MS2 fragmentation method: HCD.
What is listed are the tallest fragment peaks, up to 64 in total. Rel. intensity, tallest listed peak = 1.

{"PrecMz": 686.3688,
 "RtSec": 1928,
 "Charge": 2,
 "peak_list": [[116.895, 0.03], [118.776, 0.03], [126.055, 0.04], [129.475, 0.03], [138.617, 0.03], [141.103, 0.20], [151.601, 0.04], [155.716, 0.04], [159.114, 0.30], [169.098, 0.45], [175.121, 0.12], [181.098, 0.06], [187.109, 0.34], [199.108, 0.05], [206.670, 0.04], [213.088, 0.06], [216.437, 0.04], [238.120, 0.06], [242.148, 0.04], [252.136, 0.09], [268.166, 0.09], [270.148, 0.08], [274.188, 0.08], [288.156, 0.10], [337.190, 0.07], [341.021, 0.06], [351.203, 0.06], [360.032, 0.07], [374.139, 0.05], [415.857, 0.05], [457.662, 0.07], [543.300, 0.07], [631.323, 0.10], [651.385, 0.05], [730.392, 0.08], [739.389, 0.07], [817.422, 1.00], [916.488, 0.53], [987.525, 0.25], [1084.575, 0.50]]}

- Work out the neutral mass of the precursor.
  The calculation (m/z − 1.00728) × 2 returns 1370.723 Da.

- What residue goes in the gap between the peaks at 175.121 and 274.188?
  It works out to 99.067, which fits valine (V) (residue mass 99.068).

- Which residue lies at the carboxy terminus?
  The residue is arginine (R).

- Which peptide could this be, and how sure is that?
  SVTPAVSVNNEVR, firm

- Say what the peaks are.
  [(159.11, "a2"), (169.10, "b2-H2O"), (175.12, "y1"), (181.10, "int. TP-H2O"), (187.11, "b2"), (199.11, "int. TP"), (268.17, "int. PAV"), (270.15, "b3-H2O"), (274.19, "y2"), (288.16, "b3"), (631.32, "y5"), (730.39, "y6"), (817.42, "y7"), (916.49, "y8"), (987.53, "y9"), (1084.58, "y10")]